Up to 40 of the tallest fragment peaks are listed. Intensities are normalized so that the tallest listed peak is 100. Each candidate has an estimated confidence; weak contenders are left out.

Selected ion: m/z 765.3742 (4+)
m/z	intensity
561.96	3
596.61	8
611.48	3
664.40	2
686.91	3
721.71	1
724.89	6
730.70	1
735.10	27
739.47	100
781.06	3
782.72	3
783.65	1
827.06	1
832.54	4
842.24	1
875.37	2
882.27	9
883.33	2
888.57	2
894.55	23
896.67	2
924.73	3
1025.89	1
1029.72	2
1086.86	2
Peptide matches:
- C[+57.0215]IGEGQFGDVHQGIYM[+57.0215]SPENPALAVAIK: 10%
- [+57.0215]-C[+57.0215]IGEGQFGDVHQGIYMSPENPALAVAIK: 10%
- C[+57.0215]IGE[+57.0215]GQFGDVHQGIYMSPENPALAVAIK: 5%
- C[+57.0215]IGEGQFGDVH[+57.0215]QGIYMSPENPALAVAIK: 5%
- another sequence or form: 70%
Same sequence; the site is what is uncertain.
Identified fragments, assuming the first: 561.96 y11^2+; 596.61 y6-18; 781.06 y14^2+; 782.72 y8; 783.65 y8 isotope; 832.54 b8-17

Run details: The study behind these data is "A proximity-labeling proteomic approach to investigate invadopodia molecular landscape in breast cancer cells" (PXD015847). The sample is from Homo sapiens. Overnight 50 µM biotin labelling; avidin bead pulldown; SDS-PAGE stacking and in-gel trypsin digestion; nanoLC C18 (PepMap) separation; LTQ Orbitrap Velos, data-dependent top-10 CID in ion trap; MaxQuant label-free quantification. Sample details: strain: MDA-MB-231; material: cells; extract: avidin pulldown of biotinylated proteins. The peptides come from proteins digested with trypsin. MS/MS acquired on LTQ Orbitrap Velos. Fragment m/z values are accurate only to about 0.5.